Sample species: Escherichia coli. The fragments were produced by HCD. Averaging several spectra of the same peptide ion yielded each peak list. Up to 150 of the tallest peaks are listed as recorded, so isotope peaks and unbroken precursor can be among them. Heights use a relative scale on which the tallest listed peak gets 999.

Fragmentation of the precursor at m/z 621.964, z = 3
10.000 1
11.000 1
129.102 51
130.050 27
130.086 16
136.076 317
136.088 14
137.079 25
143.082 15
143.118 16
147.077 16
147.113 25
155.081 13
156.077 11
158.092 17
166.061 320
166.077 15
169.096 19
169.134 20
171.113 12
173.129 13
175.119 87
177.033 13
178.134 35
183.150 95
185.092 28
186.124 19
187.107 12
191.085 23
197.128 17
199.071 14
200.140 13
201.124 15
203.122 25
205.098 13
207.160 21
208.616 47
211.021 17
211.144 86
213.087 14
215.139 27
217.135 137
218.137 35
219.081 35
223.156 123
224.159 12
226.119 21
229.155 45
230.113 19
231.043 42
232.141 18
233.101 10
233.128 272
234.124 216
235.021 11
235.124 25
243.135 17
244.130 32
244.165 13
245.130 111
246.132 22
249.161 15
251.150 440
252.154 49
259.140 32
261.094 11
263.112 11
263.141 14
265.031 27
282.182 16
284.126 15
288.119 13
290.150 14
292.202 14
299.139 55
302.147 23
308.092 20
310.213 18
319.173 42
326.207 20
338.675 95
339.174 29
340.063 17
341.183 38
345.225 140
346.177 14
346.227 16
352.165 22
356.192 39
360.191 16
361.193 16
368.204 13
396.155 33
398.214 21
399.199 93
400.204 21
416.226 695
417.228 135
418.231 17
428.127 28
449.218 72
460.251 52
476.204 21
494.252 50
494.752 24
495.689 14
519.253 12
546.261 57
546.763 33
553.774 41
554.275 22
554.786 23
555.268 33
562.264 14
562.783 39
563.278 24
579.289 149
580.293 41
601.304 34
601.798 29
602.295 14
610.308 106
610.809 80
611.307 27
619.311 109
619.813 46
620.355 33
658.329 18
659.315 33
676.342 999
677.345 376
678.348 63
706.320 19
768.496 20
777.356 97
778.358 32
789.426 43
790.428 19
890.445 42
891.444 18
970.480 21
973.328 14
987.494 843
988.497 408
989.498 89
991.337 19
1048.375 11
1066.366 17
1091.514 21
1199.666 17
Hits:
1) EKYYC[+57.0215]LSMLPYPSGR (0.99)
Theoretical neutral mass: 1862.8695 Da
Backbone bonds with an ion: 7 of 14
Source protein: Leucine--tRNA ligase (leuS, P07813)
Position in protein: 33-47
Residues whose order the peaks leave open: E1-M8
Ion assignments: y6 676.342, y4 416.226, y6+i 677.345, Y immonium 136.076, y5 579.289, y4+i 417.228, y6^2 338.675, y4-NH3 399.199, y1 175.119, y6+2i 678.348, y4^2 208.616, y7 789.426, y3 319.173, y5+i 580.293, y6-NH3 659.315, y6^2+i 339.174, Y immonium+i 137.079, y3-NH3 302.147, y4-NH3+i 400.204, y4-H2O 398.214, y7+i 790.428, y6-H2O 658.329, y2 232.141, y1-NH3 158.092, y4+2i 418.231, b4-NH3^2 284.126, y5-NH3 562.264, y5^2 290.150